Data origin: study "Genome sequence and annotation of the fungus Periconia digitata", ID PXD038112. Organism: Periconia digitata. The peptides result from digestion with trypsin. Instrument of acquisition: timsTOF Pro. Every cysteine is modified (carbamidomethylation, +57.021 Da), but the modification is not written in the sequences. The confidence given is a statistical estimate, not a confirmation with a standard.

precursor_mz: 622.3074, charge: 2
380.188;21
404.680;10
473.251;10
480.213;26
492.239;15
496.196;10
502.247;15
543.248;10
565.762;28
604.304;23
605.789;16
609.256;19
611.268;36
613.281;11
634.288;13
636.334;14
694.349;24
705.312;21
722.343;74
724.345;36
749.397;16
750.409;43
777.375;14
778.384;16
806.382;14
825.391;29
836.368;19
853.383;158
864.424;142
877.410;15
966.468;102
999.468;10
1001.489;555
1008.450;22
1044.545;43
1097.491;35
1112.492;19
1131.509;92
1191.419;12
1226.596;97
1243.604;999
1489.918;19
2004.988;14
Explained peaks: y6 = 749.397, y7 = 864.424, y8 = 1001.489, y9(2+) = 565.762, b3 = 380.188, b5 = 609.256, b6 = 722.343, b7 = 853.383, b8 = 966.468, b9 = 1097.491, y8-H2O(2+) = 492.239, y9-H2O = 1112.492, b6-NH3 = 705.312, b7-NH3 = 836.368, a6 = 694.349, p = 1243.604, int. HDNL = 480.213
Leading candidate: LEHDNLMLMK (confidence 99%)
PTMs: none; Elemental formula: C53H90N14O16S2; Share of listed intensity explained: 78%; Cleavages seen: 9 of 9; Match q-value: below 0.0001; Protein match: HOOK N-terminal domain-containing protein (PDIGIT_LOCUS6951, A0A9W4UEJ9); Species: Periconia digitata